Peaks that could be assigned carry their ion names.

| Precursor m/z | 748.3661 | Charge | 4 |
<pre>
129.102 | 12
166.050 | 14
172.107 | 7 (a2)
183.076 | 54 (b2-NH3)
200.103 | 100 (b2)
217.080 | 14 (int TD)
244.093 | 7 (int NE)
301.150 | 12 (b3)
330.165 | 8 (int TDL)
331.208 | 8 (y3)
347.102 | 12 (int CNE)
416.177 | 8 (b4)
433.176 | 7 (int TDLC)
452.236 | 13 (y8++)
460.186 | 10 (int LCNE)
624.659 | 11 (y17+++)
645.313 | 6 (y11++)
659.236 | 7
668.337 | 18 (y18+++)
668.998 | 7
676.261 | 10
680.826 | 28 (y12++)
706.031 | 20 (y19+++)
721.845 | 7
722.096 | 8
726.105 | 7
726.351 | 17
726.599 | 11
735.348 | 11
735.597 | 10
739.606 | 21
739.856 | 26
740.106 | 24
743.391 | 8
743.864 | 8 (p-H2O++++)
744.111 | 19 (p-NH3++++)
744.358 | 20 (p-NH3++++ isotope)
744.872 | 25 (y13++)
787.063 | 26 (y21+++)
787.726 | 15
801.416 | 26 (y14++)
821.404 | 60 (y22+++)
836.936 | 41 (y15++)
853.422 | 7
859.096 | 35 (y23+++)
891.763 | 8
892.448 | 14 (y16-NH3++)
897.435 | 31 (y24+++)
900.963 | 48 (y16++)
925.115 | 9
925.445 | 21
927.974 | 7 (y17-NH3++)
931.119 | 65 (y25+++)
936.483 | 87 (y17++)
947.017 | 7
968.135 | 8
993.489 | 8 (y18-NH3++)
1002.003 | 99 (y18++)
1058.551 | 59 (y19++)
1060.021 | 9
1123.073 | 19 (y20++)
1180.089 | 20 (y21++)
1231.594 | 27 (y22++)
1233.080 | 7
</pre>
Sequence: AQTDLCNELMAQALKAQEEGRTEEVGR
Estimated confidence: 99%
Molecular formula: C121H204N38O46S2
Calculated monoisotopic mass: 2989.4233 Da
Mass error: +4.0 ppm
Bonds covered: 17 of 26
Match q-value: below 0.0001
Source protein: Protein translocase subunit SecA (secA, B2UPV6)
Organism: Akkermansia muciniphila
Order not fixed by the main ion series: A1-Q2, Q17-E19, G20-E24, V25-R27

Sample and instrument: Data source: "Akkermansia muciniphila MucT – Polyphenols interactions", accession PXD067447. Organism(s): Akkermansia muciniphila ATCC BAA-835. The study examines how the gut bacterium Akkermansia muciniphila MucT adapts at the proteome level to dietary proanthocyanidins, with attention to iron acquisition and xenosiderophore uptake. Cultures were grown in basal medium with cranberry PACs, grape skin PACs, urolithin A or a vehicle control, in triplicate, and harvested after 12 and 21 hours. The protein sample was treated with trypsin for digestion. Instrument used: Orbitrap Exploris 480. Fragmentation used: HCD.